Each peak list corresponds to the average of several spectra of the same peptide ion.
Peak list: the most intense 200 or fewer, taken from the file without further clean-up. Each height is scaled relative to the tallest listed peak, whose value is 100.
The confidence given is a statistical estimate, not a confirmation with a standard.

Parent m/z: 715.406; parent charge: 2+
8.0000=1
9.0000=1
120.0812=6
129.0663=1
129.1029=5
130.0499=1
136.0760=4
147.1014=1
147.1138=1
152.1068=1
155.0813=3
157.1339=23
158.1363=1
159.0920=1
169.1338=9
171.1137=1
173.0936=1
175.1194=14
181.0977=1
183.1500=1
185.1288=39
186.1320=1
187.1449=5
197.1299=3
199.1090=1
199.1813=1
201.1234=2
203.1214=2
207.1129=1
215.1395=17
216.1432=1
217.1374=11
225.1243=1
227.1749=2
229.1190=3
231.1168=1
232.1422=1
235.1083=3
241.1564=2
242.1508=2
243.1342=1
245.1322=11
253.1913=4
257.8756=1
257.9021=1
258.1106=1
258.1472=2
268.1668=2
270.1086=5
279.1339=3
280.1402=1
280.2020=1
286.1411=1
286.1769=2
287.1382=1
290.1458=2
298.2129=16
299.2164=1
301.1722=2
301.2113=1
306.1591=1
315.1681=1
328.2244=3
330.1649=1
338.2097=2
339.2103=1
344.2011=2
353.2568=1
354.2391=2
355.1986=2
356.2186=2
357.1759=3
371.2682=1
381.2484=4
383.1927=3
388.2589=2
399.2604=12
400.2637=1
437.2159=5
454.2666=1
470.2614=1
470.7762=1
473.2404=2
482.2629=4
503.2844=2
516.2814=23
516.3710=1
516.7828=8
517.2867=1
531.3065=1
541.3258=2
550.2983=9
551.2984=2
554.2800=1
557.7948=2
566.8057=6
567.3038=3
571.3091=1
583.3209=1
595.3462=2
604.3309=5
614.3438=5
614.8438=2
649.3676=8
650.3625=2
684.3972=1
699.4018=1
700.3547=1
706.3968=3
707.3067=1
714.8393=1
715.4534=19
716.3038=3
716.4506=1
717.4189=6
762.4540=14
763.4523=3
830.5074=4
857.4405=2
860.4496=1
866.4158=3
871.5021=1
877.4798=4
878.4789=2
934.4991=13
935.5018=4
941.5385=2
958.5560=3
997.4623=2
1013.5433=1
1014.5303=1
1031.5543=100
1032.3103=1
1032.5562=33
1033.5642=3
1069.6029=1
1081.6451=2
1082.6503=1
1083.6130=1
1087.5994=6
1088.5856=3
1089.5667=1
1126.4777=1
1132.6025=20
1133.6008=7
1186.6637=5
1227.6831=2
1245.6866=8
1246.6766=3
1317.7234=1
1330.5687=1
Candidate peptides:
1. ALLTPGDLVLFDR: 99%
Formula: C66H108N16O19 | Theoretical neutral mass: 1428.7977 Da | Matched intensity: 71% | Source protein: Inducible ornithine decarboxylase (speF, P24169) | Position in protein: 209-221 | Taxon: Escherichia coli
Ion assignments: 120.08 (imm. F) | 155.08 (internal PG) | 157.13 (a2) | 158.14 (a2 isotope) | 171.11 (internal TP-CO) | 175.12 (y1) | 181.10 (internal TP-H2O) | 185.13 (b2) | 186.13 (b2 isotope) | 187.14 (internal LT-CO) | 197.13 (internal LT-H2O) | 199.11 (internal TP) | 199.18 (internal LL-CO) | 201.12 (internal DL-CO) | 215.14 (internal LT) | 216.14 (internal LT isotope) | 227.17 (internal LL) | 229.12 (internal DL) | 270.11 (internal PGD) | 280.20 (b3-H2O) | 286.14 (internal GDL) | 290.15 (y2) | 298.21 (b3) | 299.22 (b3 isotope) | 328.22 (internal LLT) | 371.27 (a4) | 381.25 (b4-H2O) | 383.19 (internal PGDL) | 399.26 (b4) | 400.26 (b4 isotope) | 437.22 (y3) | 482.26 (internal PGDLV) | 516.28 (y9++) | 516.78 (y9++ isotope) | 517.29 (y9++ 2nd isotope) | 550.30 (y4) | 551.30 (y4 isotope) | 557.79 (y10-H2O++) | 566.81 (y10++) | 567.30 (y10++ isotope) | 595.35 (internal PGDLVL) | 614.34 (y11-H2O++) | 614.84 (y11-H2O++ isotope) | 649.37 (y5) | 650.36 (y5 isotope) | 706.40 (prec-H2O++) | 762.45 (y6) | 763.45 (y6 isotope) | 860.45 (y7-NH3) | 877.48 (y7) | 878.48 (y7 isotope) | 934.50 (y8) | 935.50 (y8 isotope) | 1013.54 (y9-H2O) | 1014.53 (y9-NH3) | 1031.55 (y9) | 1032.56 (y9 isotope) | 1033.56 (y9 2nd isotope) | 1132.60 (y10) | 1133.60 (y10 isotope) | 1227.68 (y11-H2O) | 1245.69 (y11) | 1246.68 (y11 isotope)

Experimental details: The biological material was derived from Escherichia coli. Peptides were fragmented with HCD.